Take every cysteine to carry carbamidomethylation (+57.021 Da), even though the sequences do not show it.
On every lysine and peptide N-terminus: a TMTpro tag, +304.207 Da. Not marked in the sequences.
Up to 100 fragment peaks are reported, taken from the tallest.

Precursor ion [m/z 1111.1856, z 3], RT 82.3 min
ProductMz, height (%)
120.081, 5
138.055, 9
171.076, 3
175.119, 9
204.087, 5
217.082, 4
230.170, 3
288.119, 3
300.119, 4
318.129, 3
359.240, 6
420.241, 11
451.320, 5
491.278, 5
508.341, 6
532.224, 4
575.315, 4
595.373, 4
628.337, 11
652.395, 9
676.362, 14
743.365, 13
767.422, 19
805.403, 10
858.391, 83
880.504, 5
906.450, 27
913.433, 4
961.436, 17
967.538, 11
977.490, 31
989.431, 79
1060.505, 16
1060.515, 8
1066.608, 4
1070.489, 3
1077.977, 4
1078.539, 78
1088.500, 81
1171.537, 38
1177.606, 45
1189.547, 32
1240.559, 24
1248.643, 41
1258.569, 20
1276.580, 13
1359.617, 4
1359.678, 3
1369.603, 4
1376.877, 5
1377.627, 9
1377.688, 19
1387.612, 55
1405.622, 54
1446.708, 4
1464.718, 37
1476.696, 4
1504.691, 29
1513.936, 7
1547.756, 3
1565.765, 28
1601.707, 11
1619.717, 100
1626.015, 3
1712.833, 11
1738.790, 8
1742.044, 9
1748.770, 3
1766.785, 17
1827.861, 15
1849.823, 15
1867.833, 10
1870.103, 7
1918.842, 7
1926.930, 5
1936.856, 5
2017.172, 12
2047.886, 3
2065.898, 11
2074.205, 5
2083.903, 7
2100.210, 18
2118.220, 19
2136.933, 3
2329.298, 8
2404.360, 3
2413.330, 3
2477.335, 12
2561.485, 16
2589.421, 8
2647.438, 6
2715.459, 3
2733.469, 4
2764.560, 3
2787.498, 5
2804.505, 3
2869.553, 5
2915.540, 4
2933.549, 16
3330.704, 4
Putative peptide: DAHDDMVTSEVDFTSEAVTATETSEALR (0.99)
Modified residues: only the fixed ones
Chemical formula: C132[13C]7H220N34[15N]2O56S
Monoisotopic mass: 3330.5370 Da
Precursor mass error: -0.6 ppm
Matched intensity: 78%
Observed mass: 3330.535 Da
Residues the ladder does not order: S24-E25, A26-L27
What each peak is: 120.081 = immonium F, 175.119 = y1, 217.082 = int(SE), 288.119 = int(SEA), 300.119 = int(TSE-H2O), 318.129 = int(TSE), 359.240 = y3, 420.241 = b1, 491.278 = b2, 575.315 = y5, 628.337 = b3, 676.362 = y6, 743.365 = b4, 805.403 = y7, 858.391 = b5, 906.450 = y8, 961.436 = a6, 977.490 = y9, 989.431 = b6, 1060.505 = a7, 1070.489 = b7-H2O, 1077.977 = b17 2+, 1078.539 = y10, 1088.500 = b7, 1171.537 = b8-H2O, 1177.606 = y11, 1189.547 = b8, 1248.643 = y12, 1258.569 = b9-H2O, 1276.580 = b9, 1359.678 = y13-H2O, 1377.627 = a10, 1377.688 = y13, 1387.612 = b10-H2O, 1405.622 = b10, 1446.708 = y14-H2O, 1464.718 = y14, 1476.696 = a11, 1504.691 = b11, 1547.756 = y15-H2O, 1565.765 = y15, 1601.707 = b12-H2O, 1619.717 = b12, 1712.833 = y16, 1738.790 = a13, 1748.770 = b13-H2O, 1766.785 = b13, 1827.861 = y17, 1849.823 = b14-H2O, 1867.833 = b14, 1926.930 = y18, 1936.856 = b15-H2O, 2065.898 = b16-H2O, 2083.903 = b16, 2136.933 = b17-H2O

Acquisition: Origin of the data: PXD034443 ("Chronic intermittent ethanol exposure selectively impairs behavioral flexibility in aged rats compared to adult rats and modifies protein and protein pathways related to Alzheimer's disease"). Species of origin: Rattus norvegicus. The sample: material: hippocampus; time: aged (70 weeks old at start); tmt mix: ethanol gavage and water gavage rats; fraction: 2. Digestion protease: trypsin. Run on Q Exactive HF.